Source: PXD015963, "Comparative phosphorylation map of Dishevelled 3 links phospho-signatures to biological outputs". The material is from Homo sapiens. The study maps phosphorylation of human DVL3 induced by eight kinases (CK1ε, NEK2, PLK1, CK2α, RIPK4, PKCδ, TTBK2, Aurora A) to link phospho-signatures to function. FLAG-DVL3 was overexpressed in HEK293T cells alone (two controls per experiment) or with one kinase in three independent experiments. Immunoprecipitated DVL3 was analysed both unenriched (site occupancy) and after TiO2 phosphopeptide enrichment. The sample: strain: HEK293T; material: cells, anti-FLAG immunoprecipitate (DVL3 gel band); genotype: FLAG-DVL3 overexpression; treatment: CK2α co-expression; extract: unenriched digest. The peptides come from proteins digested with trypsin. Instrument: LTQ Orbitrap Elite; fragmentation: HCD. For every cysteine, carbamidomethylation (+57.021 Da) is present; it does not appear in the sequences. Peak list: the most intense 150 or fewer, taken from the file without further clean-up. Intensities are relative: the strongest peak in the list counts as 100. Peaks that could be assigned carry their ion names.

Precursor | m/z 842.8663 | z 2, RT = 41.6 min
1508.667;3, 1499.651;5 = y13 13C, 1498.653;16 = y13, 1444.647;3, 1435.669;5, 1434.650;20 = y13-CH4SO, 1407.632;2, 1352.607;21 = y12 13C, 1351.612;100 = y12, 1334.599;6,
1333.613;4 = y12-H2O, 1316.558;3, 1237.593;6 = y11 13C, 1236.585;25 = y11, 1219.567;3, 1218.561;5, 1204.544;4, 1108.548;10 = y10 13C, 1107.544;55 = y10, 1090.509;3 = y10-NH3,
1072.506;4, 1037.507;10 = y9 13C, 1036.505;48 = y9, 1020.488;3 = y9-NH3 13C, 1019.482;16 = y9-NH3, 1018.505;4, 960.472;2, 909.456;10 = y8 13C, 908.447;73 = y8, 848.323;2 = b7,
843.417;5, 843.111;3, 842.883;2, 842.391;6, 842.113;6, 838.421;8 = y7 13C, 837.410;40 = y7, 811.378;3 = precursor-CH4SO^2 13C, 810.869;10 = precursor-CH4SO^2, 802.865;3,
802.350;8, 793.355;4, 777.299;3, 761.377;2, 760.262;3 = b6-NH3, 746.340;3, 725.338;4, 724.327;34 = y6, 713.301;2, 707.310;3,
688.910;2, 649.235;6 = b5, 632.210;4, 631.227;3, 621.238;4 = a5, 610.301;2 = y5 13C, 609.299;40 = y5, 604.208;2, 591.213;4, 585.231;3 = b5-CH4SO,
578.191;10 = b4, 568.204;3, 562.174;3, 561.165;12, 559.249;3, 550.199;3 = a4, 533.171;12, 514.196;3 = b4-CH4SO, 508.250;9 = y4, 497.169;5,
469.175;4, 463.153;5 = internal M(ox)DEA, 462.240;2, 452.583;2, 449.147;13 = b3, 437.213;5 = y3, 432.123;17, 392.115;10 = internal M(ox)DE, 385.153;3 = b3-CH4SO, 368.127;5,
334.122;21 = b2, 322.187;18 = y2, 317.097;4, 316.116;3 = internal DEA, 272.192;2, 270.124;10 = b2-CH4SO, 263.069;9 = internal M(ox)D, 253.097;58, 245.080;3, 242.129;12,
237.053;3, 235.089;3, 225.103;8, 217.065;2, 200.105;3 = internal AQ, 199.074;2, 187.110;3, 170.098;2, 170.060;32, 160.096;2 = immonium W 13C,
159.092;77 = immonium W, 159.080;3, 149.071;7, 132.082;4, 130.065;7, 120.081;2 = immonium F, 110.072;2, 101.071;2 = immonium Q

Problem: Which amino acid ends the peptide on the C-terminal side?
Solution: F (phenylalanine).

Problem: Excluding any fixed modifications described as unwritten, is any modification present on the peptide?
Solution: Yes, report oxidation on M2.

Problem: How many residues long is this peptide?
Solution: 14 amino acid residues.

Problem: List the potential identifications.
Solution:
#1 WM(ox)DEAQALDTADRF [99%]

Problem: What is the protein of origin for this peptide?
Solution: N-alpha-acetyltransferase 15, NatA auxiliary subunit (NAA15, Q9BXJ9), residues 430 to 443.

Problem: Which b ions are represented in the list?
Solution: b2, b3, b4, b5 and b7.

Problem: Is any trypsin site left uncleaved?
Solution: The chain stayed uncut after R13, which makes 1.

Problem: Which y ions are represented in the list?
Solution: y2, y3, y4, y5, y6, y7, y8, y9, y10, y11, y12 and y13.